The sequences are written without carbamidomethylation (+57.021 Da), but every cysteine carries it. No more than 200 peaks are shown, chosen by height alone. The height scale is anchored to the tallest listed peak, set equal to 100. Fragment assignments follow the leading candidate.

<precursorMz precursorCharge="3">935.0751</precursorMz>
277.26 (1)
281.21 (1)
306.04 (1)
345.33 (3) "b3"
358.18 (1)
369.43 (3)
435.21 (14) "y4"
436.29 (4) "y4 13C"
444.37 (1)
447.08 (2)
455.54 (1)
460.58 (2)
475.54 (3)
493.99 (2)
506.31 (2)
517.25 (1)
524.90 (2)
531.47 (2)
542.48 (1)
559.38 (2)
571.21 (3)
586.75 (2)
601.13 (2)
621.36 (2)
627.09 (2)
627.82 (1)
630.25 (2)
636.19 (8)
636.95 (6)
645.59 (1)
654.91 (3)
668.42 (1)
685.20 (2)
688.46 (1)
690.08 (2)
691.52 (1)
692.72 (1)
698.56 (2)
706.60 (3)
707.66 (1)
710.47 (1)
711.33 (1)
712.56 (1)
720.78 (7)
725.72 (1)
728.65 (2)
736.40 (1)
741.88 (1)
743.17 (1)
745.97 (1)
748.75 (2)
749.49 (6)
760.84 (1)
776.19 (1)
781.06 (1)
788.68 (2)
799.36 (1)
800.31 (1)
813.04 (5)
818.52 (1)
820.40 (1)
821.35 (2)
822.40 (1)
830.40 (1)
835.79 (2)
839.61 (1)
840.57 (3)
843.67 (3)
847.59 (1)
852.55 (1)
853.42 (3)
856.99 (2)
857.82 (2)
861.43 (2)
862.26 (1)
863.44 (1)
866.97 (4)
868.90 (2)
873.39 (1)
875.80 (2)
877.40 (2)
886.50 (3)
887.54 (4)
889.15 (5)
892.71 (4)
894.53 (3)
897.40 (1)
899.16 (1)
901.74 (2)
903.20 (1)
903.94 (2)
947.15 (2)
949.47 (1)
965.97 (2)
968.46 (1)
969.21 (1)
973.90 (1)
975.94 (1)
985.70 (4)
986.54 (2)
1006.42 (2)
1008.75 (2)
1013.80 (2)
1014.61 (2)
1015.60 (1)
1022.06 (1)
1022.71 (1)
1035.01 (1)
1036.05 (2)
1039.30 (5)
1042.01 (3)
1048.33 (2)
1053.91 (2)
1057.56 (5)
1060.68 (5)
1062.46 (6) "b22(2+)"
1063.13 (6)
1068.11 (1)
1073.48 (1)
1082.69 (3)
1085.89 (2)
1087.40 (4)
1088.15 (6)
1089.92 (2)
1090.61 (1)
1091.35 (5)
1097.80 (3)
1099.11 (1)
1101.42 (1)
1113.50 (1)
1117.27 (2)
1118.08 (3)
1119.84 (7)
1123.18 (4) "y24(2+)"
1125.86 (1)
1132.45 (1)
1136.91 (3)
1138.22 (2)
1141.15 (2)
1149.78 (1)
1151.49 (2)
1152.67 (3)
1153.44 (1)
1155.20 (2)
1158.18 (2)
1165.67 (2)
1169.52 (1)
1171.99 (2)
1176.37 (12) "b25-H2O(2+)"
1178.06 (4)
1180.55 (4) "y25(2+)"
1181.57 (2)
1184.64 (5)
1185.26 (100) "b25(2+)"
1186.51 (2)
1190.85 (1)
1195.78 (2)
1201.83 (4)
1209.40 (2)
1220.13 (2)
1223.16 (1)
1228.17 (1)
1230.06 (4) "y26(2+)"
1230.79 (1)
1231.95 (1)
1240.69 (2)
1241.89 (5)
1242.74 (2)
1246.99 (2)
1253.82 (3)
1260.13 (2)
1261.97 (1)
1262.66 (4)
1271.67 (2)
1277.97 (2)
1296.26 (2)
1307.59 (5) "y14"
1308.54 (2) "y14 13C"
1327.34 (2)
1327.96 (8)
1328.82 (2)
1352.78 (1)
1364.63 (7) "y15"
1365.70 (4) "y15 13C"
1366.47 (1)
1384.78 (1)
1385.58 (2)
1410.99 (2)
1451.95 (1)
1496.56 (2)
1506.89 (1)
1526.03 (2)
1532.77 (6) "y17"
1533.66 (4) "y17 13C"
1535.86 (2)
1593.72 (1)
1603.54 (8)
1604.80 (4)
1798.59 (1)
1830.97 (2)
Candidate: CAIVDAPEESKAPAGPPGMGGMGGMPGMM
ID confidence: confident
Formula: C115H187N31O38S6 | Mass error: +2.0 ppm | Share of listed intensity explained: 31% | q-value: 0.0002 | Protein match: Heat shock protein 60, mitochondrial (hsp60, Q09864) | Organism: Schizosaccharomyces pombe | Measured neutral mass: 2802.203 Da | Residues the ladder does not order: C1-I3, A6-A12, P13-A14, P16-M22, G23-M25, P26-M29

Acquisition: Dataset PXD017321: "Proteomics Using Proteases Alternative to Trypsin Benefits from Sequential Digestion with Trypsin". Organism(s): Schizosaccharomyces pombe OY26. Sample conditions: strain: oy26; material: whole cell lysate; extract: in-gel digest with GluC. The protease used was Glu-C. Acquired on LTQ Orbitrap Elite with CID. MS2 resolution: low (0.5 m/z tolerance).